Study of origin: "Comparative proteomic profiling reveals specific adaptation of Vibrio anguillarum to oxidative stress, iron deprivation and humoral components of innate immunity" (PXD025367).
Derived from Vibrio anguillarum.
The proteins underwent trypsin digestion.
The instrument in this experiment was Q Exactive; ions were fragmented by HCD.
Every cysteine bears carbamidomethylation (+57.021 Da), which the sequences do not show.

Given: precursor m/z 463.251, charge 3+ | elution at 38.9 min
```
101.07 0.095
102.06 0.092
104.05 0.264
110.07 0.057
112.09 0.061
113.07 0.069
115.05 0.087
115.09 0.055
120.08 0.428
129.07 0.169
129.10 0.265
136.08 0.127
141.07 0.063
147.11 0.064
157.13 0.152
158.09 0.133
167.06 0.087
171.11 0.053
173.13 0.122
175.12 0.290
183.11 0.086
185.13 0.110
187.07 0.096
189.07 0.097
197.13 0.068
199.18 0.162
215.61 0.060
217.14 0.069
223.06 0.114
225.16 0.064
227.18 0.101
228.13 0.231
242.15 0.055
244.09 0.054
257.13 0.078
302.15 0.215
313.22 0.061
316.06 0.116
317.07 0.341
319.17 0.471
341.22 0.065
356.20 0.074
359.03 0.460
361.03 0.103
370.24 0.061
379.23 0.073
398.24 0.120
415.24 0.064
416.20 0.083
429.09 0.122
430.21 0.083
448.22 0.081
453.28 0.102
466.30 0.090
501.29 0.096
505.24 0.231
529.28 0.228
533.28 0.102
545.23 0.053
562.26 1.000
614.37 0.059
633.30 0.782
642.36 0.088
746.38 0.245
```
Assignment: AGVLGMILAGGEGSR
Estimated probability: 0.99
Modified residues: none; Molecular formula: C58H102N18O19S; Monoisotopic mass: 1386.7289 Da; Bond coverage: 12 of 14; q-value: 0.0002; Source protein: Glucose-1-phosphate adenylyltransferase (glgC, A0AAW4B7B9); Protein positions: 2-16
Assignments:
| m/z | ion |
|---|---|
| 562.26 | y6 |
| 633.30 | y7 |
| 319.17 | y3 |
| 175.12 | y1 |
| 104.05 | M immonium |
| 746.38 | y8 |
| 505.24 | y5 |
| 228.13 | b3 |
| 529.28 | b6 |
| 302.15 | internal LGM |
| 129.07 | b2 |
| 199.18 | internal IL-28 |
| 157.13 | internal LA-28 |
| 158.09 | y1-17 |
| 398.24 | b5 |
| 185.13 | internal LA |
| 227.18 | internal IL |
| 189.07 | internal GM |
| 187.07 | internal GE |
| 501.29 | a6 |
| 101.07 | a2 |
| 102.06 | E immonium |
| 642.36 | b7 |
| 115.05 | internal GG |
| 448.22 | y4 |
| 341.22 | b4 |
| 415.24 | internal LGMI |
| 370.24 | a5 |
| 112.09 | R-17 immonium |
| 313.22 | a4 |
| 215.61 | y4-18^2+ |
| 614.37 | a7 |
| 242.15 | internal LAG |
| 244.09 | internal GGE |
| 545.23 | y6-17 |
| 171.11 | internal LG |